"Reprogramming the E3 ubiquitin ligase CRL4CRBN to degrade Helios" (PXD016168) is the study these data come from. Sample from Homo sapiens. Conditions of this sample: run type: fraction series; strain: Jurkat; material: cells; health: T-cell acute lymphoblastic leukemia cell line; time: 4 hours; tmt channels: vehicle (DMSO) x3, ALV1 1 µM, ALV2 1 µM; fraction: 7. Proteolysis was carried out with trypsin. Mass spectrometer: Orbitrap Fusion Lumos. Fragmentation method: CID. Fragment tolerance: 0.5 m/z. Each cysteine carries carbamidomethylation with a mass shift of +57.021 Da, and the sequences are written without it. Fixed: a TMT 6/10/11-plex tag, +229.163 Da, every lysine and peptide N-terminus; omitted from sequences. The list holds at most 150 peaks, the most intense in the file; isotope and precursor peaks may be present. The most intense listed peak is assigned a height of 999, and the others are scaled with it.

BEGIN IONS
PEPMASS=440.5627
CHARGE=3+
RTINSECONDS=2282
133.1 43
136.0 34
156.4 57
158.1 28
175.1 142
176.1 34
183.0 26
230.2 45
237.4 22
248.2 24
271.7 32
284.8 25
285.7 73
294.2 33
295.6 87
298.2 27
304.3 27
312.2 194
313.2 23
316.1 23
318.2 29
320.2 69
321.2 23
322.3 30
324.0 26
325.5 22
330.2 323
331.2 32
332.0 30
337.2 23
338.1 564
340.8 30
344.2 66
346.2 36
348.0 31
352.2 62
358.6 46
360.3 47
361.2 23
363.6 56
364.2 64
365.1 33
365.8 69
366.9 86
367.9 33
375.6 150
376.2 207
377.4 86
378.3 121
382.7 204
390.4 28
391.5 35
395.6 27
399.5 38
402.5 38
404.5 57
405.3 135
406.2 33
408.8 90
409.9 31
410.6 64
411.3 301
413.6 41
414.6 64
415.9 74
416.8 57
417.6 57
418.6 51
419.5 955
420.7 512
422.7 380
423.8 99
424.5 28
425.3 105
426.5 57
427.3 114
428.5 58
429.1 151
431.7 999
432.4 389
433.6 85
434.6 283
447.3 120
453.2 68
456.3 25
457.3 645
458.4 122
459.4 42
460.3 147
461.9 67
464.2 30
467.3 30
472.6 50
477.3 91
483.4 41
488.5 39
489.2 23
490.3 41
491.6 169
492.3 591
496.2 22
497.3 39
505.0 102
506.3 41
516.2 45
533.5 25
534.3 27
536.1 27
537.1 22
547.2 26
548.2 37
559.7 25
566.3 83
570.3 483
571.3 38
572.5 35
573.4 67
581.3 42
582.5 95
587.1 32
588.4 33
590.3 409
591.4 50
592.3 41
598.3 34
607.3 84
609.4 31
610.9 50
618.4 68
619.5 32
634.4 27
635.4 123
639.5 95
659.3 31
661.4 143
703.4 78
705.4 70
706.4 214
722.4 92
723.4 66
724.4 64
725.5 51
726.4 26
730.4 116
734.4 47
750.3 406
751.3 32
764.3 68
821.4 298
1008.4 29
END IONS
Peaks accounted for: 175.1 y1 +R, 312.2 y2 +H, 427.3 y3 +D, 590.3 y4 +Y, 295.6 y4²⁺, 750.3 y5 +C, 375.6 y5²⁺, 432.4 y6²⁺ +L, 344.2 b1 +N, 457.3 b2 +L, 570.3 b3 +L, 730.4 b4 +C, 447.3 b5²⁺ +Y, 505.0 b6²⁺ +D, 434.6 p-H2O³⁺, 458.4 b2 iso1, 571.3 b3 iso1, 591.4 y4 iso1, 751.3 y5 iso1
Shortlist:
1) NLLCYDHR (99%)
Modifications: only the fixed ones; Elemental formula: C54[13C]4H91N16[15N]O16S; Theoretical neutral mass: 1318.6655 Da; Error: +0.6 ppm; Backbone bonds with an ion: 7 of 7; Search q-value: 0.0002; Protein match: Kelch-like protein 36 (KLHL36, Q8N4N3); Protein positions: 462-469; Organism: Homo sapiens; Neutral mass: 1318.666 Da